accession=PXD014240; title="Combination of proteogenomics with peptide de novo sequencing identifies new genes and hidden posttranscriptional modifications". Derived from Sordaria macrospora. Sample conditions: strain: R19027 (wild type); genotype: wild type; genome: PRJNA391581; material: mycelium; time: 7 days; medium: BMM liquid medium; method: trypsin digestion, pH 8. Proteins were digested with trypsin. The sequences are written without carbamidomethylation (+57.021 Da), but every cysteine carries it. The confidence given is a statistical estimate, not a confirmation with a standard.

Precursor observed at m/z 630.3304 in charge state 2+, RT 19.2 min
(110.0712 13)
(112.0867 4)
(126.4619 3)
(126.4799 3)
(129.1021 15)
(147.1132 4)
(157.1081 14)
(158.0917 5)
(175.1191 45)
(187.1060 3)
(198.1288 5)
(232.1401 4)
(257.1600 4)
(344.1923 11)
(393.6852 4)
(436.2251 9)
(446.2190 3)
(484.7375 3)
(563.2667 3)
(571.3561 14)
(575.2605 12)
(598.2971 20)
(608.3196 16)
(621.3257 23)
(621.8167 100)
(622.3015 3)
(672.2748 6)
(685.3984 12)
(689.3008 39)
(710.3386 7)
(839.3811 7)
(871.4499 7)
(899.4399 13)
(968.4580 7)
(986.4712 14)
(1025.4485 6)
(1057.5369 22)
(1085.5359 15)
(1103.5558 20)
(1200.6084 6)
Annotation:
ion	m/z
y1	175.1191
y5	571.3561
y6	685.3984
y10	1103.5558
b4	446.2190
b5	575.2605
b6	689.3008
b7^2+	393.6852
b8	899.4399
b9	986.4712
b10	1085.5359
y1-H2O	157.1081
y1-NH3	158.0917
y2-NH3	257.1600
y3-NH3	344.1923
b6-NH3	672.2748
b9-H2O	968.4580
b9-H2O^2+	484.7375
a8	871.4499
parent-H2O^2+	621.3257
parent-NH3^2+	621.8167
int(SV)	187.1060
immonium R-NH3	112.0867
Putative peptide: RGTMENPISVR [99%]
Error: +0.8 ppm | Intensity explained: 72% | Bonds covered: 8 of 10 | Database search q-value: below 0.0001 | Protein: Cytochrome c oxidase subunit 4, mitochondrial (SMACR_02046, A0A8S8ZVD3) | Location: 98-108 | Taxon: Sordaria macrospora | Observed mass: 1258.646 Da